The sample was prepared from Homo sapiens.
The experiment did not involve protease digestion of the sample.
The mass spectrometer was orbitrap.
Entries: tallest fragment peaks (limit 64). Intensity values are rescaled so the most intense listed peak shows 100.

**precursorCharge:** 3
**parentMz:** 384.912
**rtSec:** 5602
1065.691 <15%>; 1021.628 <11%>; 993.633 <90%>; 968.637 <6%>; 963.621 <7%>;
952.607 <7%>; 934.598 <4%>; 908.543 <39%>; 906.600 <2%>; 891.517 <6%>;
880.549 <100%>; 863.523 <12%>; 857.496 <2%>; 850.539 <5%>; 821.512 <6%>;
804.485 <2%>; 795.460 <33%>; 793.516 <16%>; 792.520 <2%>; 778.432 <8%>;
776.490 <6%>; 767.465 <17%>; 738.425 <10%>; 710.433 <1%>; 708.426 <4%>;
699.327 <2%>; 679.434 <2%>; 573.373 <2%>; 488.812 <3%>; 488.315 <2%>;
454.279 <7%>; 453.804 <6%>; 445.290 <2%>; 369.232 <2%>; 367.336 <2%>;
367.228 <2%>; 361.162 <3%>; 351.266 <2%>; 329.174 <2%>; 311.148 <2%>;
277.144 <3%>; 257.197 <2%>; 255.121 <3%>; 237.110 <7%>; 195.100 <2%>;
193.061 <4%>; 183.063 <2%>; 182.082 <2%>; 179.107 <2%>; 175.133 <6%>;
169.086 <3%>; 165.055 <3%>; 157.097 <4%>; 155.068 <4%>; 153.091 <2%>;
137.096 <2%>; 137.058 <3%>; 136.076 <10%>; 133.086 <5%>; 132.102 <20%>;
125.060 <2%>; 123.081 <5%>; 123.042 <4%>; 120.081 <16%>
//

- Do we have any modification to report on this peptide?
  No.

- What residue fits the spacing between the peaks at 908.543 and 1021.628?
  Here the gap is 113.085, a match for leucine or isoleucine (L/I) with its residue mass of 113.084.

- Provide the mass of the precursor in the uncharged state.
  Result 1151.714 Da; calc: (m/z − 1.00728) × 3.

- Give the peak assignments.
  * 132.102 = y1
* 157.097 = a2
* 708.426 = PQRLRG internal
* 767.465 = a7
* 778.432 = b7-NH3
* 795.460 = b7
* 880.549 = a8
* 891.517 = b8-NH3
* 908.543 = b8
* 968.637 = y8
* 993.633 = a9
* 1021.628 = b9
* 1065.691 = y9

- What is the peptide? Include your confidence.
  SPQRLRGLLL
Estimated probability: 99%
Runners-up: nothing close

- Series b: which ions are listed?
  b7, b8 and b9.

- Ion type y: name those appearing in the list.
  y1, y8 and y9.